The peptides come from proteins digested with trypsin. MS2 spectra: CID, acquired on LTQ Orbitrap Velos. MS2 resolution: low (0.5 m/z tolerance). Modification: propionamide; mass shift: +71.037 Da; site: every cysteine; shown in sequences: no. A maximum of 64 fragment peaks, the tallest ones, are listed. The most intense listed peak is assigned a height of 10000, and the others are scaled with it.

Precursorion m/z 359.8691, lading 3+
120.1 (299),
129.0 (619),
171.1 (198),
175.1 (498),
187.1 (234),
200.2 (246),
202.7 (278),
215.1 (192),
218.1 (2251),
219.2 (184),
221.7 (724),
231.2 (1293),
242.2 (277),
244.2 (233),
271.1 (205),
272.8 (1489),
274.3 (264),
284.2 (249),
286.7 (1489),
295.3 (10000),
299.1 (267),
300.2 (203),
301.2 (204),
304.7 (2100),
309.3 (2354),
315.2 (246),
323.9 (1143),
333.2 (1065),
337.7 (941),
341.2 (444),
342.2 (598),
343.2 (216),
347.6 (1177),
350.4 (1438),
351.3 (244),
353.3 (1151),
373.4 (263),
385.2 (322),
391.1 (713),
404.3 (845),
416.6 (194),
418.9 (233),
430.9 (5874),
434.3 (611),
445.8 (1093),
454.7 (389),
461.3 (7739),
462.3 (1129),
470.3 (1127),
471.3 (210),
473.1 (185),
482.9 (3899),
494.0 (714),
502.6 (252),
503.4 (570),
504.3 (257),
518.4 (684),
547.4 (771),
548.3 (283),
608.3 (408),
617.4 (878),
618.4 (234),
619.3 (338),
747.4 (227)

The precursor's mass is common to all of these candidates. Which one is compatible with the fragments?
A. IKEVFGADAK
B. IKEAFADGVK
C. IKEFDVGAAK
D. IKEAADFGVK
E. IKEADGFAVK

Selected: A, IKEVFGADAK. Totals of matched b and y ions: 17 for A, 6 for B, 6 for C, 5 for D and 5 for E.

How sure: 99%
Fragment assignments:
218.1,y2
333.2,y3
404.3,y4
461.3,y5
231.2,y5++
608.3,y6
304.7,y6++
418.9,y8++
482.9,y9++
242.2,b2
470.3,b4
617.4,b5
309.3,b5++
337.7,b6++
373.4,b7++
430.9,b8++
200.2,y2-H2O
315.2,y3-H2O
353.3,b3-H2O
120.1,F immonium
462.3,y5 isotope
471.3,b4 isotope
618.4,b5 isotope